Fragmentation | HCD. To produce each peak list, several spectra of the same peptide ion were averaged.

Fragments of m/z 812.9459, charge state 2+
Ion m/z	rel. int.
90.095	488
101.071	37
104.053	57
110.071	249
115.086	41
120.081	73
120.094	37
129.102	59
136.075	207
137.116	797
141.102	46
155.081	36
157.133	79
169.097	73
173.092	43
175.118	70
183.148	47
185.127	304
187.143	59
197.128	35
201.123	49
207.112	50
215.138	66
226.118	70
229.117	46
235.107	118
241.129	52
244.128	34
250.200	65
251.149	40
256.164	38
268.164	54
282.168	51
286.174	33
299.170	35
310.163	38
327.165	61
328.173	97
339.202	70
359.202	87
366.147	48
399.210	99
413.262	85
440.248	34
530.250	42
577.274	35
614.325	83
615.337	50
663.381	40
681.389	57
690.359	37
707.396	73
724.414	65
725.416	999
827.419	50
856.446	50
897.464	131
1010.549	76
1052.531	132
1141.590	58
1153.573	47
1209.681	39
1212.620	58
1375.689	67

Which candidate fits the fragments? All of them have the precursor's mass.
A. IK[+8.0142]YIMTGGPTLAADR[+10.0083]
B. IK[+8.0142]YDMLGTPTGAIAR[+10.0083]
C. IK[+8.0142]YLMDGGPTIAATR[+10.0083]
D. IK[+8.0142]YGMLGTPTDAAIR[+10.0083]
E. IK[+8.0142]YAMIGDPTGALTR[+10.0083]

Select E (IK[+8.0142]YAMIGDPTGALTR[+10.0083]). Totals of matched b and y ions: 6 for A, 6 for B, 6 for C, 5 for D and 11 for E.

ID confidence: 0.99
Peaks accounted for:
104.053  immonium M
136.075  immonium Y
185.127  y1
250.200  b2
268.164  y2-H2O
286.174  y2
327.165  internal PTGA
366.147  internal YAM
413.262  b3
440.248  internal PTGAL
615.337  b5
725.416  y7
897.464  y9
1010.549  y10
1141.590  y11
1212.620  y12
1375.689  y13